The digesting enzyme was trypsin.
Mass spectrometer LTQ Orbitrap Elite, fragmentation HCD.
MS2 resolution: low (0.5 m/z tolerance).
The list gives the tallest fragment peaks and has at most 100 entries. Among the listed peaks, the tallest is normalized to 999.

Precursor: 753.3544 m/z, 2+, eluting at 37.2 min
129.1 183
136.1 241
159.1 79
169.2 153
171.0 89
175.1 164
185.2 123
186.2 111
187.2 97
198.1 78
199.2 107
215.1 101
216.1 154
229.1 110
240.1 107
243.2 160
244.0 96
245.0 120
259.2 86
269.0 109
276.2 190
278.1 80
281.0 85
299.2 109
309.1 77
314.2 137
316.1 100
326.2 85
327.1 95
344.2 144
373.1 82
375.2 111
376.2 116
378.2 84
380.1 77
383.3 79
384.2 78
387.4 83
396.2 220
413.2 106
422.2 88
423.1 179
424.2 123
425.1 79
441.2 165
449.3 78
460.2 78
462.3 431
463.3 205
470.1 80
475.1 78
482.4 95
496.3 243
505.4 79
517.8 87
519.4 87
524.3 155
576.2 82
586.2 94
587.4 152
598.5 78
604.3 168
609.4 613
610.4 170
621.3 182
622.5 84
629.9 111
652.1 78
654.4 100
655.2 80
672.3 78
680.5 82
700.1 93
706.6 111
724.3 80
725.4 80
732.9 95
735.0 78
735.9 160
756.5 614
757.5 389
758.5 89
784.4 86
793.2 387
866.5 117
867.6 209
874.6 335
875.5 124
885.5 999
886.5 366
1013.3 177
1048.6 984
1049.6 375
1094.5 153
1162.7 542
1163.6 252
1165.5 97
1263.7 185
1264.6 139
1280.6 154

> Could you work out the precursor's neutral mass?
The calculation (m/z − 1.00728) × 2 returns 1504.694 Da.

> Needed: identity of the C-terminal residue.
It is arginine (R).

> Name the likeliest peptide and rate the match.
AGNTNYEFFSVTR (0.99)

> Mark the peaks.
129.1 (b2) | 136.1 (Imm-Y) | 175.1 (y1) | 215.1 (a3) | 243.2 (b3) | 259.2 (y2-NH3) | 276.2 (y2) | 316.1 (a4) | 326.2 (b4-H2O) | 327.1 (b4-NH3) | 344.2 (b4) | 375.2 (y3) | 441.2 (b5-NH3) | 462.3 (y4) | 604.3 (b6-NH3) | 609.4 (y5) | 610.4 (y5+i) | 621.3 (b6) | 756.5 (y6) | 757.5 (y6+i) | 885.5 (y7) | 886.5 (y7+i) | 1048.6 (y8) | 1049.6 (y8+i) | 1162.7 (y9) | 1163.6 (y9+i) | 1263.7 (y10) | 1264.6 (y10+i)

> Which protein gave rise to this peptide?
NUDIX hydrolase (Ccel_0179, B8I4L3, Ruminiclostridium cellulolyticum), residues 62 to 74.

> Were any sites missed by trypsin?
There are none.

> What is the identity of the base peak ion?
Identity of m/z 885.5: y7 - the last 7 residues (EFFSVTR), charge 1+.

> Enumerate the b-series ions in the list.
b2, b3, b4 and b6.